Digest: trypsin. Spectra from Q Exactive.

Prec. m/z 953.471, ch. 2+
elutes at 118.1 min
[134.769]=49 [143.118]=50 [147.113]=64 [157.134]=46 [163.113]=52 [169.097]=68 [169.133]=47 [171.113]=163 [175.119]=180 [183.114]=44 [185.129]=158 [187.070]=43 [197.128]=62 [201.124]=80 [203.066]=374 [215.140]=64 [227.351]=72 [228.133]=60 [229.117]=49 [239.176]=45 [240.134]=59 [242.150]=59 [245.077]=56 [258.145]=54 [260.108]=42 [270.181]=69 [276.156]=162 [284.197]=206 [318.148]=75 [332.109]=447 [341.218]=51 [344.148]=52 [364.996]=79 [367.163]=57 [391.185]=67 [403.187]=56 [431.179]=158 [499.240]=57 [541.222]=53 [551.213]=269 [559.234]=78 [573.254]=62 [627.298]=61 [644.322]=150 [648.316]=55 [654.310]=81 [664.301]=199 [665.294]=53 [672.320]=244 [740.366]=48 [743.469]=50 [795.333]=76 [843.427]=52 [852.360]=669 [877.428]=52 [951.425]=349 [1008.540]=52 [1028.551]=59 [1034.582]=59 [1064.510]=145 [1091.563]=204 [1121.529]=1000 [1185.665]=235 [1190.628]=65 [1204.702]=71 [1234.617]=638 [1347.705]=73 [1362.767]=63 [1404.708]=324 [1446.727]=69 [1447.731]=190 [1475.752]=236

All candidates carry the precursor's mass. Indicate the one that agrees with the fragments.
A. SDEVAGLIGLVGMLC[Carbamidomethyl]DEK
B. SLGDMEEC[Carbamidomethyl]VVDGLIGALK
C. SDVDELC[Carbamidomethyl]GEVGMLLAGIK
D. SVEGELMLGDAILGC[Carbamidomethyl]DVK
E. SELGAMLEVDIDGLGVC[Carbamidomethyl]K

Choice A, SDEVAGLIGLVGMLC[Carbamidomethyl]DEK. b and y ions matched: 19 for A, 3 for B, 2 for C, 2 for D and 1 for E.

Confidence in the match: very high
Explained peaks:
m/z 147.113: y1
m/z 201.124: EV-CO internal
m/z 203.066: b2
m/z 228.133: VAG internal
m/z 229.117: EV internal
m/z 242.150: AGL internal
m/z 245.077: DE internal
m/z 258.145: y2-H2O
m/z 276.156: y2
m/z 284.197: GLI internal
m/z 332.109: b3
m/z 341.218: VAGL internal
m/z 391.185: y3
m/z 431.179: b4
m/z 541.222: b6-H2O
m/z 551.213: y4
m/z 559.234: b6
m/z 644.322: a7
m/z 654.310: b7-H2O
m/z 664.301: y5
m/z 672.320: b7
m/z 795.333: y6
m/z 843.427: y16-H2O 2+
m/z 852.360: y7
m/z 951.425: y8
m/z 1064.510: y9
m/z 1121.529: y10
m/z 1234.617: y11
m/z 1347.705: y12
m/z 1404.708: y13
m/z 1475.752: y14
Further peaks fit a co-eluting peptide: VAVGMGAEVTIIDVNMER, charge 2, m/z 952.48; its peaks: b2 171.113, y1 175.119, b3 270.181, y5 648.316, b11 1028.551, y13 1446.727